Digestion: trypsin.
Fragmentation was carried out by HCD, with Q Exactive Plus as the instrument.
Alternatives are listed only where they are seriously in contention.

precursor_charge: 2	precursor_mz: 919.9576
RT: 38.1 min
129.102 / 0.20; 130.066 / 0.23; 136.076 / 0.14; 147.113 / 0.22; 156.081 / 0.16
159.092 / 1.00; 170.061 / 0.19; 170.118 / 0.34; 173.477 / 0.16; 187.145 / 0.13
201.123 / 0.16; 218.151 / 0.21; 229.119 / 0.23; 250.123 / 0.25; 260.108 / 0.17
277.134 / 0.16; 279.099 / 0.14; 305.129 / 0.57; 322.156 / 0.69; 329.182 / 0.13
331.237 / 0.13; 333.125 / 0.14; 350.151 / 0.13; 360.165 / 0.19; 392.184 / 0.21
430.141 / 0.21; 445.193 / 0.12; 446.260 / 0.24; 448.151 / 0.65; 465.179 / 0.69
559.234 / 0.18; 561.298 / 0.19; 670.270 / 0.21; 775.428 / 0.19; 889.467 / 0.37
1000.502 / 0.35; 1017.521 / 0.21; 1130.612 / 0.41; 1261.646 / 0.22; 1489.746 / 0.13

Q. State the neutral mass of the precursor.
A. Taking the proton mass 1.00728 off the m/z and then multiplying by 2 gives 1837.901 Da.

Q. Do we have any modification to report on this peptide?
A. Yes, modified as follows: hydroxyisobutyrylation on K9.

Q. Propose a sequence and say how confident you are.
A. WYDLMIQNK(+86.04)DDLAK
Match probability: 0.90

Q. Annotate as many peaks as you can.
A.
129.102: y1-18
136.076: imm(Y)
147.113: y1
159.092: imm(W)
201.123: y2-17
218.151: y2
229.119: internal DL
279.099: internal YD
322.156: a2
329.182: internal NK(+86.04)
331.237: y3
350.151: b2
392.184: internal YDL
445.193: internal K(+86.04)DD
446.260: y4
465.179: b3
559.234: internal NK(+86.04)DD
561.298: y5
775.428: y6
889.467: y7
1000.502: y8-17
1017.521: y8
1130.612: y9
1261.646: y10
1489.746: y12